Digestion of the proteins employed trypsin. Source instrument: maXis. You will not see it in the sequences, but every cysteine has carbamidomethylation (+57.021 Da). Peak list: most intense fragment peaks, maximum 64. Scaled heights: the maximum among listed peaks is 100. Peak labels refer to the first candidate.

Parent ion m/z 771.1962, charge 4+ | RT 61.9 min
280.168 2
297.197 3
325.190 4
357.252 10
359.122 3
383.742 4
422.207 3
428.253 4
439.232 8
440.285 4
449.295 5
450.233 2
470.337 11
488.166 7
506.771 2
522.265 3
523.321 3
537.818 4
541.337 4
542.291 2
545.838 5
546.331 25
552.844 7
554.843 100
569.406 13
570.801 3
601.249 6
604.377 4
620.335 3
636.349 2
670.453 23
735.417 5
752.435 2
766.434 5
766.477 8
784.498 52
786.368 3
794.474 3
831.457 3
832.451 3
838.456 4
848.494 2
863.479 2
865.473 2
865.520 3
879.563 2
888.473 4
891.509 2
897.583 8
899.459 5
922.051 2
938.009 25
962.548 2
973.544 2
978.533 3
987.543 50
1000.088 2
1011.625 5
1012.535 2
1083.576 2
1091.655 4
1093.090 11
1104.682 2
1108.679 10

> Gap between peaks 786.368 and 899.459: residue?
Between the peaks lies a gap of 113.091, matching leucine or isoleucine (L/I), for which the residue mass is 113.084.

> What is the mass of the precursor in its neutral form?
From (m/z − 1.00728) × 4 we get 3080.756 Da.

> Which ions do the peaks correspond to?
m/z 357.252: y3
m/z 470.337: y4
m/z 569.406: y5
m/z 670.453: y6
m/z 784.498: y7
m/z 897.583: y8
m/z 449.295: y8^2+
m/z 1011.625: y9
m/z 1108.679: y10
m/z 554.843: y10^2+
m/z 604.377: y11^2+
m/z 922.051: y18^2+
m/z 1000.088: y20^2+
m/z 359.122: b3
m/z 488.166: b4
m/z 601.249: b5
m/z 786.368: b7
m/z 899.459: b8
m/z 450.233: b8^2+
m/z 1012.535: b9
m/z 506.771: b9^2+
m/z 1083.576: b10
m/z 542.291: b10^2+
m/z 570.801: b11^2+
m/z 620.335: b12^2+
m/z 831.457: b16^2+
m/z 888.473: b18^2+
m/z 938.009: b19^2+
m/z 987.543: b20^2+
m/z 1093.090: b22^2+
m/z 838.456: b25^3+
m/z 440.285: y8-H2O^2+
m/z 1091.655: y10-NH3
m/z 545.838: y10-H2O^2+
m/z 546.331: y10-NH3^2+
m/z 978.533: b20-H2O^2+
m/z 325.190: int(PNI)
m/z 428.253: int(ELGK)
m/z 439.232: int(PNIN)

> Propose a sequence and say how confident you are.
NDEELGKLLAGVTIAHGGVVPNINTVLLPK (confidence 0.99)

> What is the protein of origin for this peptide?
Histone H2A (LOC123397487, A0A8I6XR12), residues 101 to 130; number of other genes with the same peptide: 2.